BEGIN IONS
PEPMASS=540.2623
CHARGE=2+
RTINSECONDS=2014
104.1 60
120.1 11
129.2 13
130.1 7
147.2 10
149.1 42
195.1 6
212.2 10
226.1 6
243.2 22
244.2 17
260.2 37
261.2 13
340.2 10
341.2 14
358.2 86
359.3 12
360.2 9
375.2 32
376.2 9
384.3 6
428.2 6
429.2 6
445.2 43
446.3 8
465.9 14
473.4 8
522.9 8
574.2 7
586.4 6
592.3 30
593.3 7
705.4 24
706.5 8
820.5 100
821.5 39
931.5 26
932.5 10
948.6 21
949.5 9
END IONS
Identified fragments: y1 (147.2) | y2 (261.2) | y3 (358.2) | y4 (445.2) | y5 (592.3) | y6 (705.4) | y7 (820.5) | y8 (948.6) | b2 (260.2) | b3 (375.2) | y1-H2O (129.2) | y3-H2O (340.2) | y3-NH3 (341.2) | y4-NH3 (428.2) | y5-H2O (574.2) | y8-NH3 (931.5) | y8-H2O^2+ (465.9) | b2-NH3 or y2-H2O (243.2) | Imm-F (120.1) | y3 isotope (359.3) | b3 isotope (376.2) | y4 isotope (446.3) | y5 isotope (593.3) | y6 isotope (706.5) | y7 isotope (821.5) | y8-NH3 isotope (932.5) | y8 isotope (949.5)
Top candidate: MQDLFSPNK (high, 99%)
PTMs: none
Share of listed intensity explained: 77%
Cleavages seen: 8 of 8
Species: Homo sapiens
Measured neutral mass: 1078.510 Da
Residues the ladder does not order: none

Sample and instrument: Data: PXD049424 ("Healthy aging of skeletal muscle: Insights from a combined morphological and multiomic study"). The biological material was derived from Homo sapiens. Cryosections lysed in SDS buffer with sonication, reduced (TCEP), alkylated (IAA), S-Trap trypsin digestion; nano-LC C18 120 min gradient, DIA acquisition on Orbitrap with iRT standards; MaxQuant library-based LFQ. Conditions of this sample: material: skeletal muscle biopsy; clinical group: healthy (no neuromuscular disorder); extract: whole tissue protein lysate, tryptic digest. Proteins were cut into peptides with trypsin. Fragmentation: HCD; instrument: Orbitrap Fusion Lumos. MS2 resolution: low (0.5 m/z tolerance).